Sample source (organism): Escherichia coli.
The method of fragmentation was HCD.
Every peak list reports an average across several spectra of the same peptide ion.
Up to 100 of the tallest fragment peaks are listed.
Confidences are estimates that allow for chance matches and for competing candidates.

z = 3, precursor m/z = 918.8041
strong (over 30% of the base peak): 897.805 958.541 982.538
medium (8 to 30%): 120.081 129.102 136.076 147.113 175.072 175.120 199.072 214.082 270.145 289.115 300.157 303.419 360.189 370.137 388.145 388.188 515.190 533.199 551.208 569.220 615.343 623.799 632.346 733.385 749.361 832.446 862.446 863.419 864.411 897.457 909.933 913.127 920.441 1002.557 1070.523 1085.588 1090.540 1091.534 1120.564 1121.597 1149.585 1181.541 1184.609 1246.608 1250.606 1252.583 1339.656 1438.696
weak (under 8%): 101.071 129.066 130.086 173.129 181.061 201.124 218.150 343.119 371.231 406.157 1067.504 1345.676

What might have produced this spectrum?
SSNVKVTTENGEVFLM[Oxidation]GLVTEREAK (confidence 99%)

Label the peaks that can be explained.
120.081 imm F | 129.102 y1-H2O | 130.086 y1-NH3 | 147.113 y1 | 175.072 b2 | 201.124 y2-NH3 | 218.150 y2 | 289.115 b3 | 360.189 a4 | 371.231 internal GLVT | 388.188 b4 | 615.343 b6 | 623.799 b12++ | 632.346 y5 | 733.385 y6 | 832.446 y7 | 913.127 parent-NH3+++ | 1002.557 y9 | 1070.523 y19++ | 1085.588 y10-CH4SO | 1149.585 y10 | 1246.608 b12 | 1345.676 b13

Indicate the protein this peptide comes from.
Outer membrane lipoprotein DolP (dolP, P64596), residues 144 to 168.

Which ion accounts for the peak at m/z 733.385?
The ion y6 accounts for m/z 733.385: the last 6 residues (TEREAK), charge 1+.

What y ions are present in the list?
y1, y2, y5, y6, y7, y9, y10 and y19.

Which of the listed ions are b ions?
b2, b3, b4, b6, b12 and b13.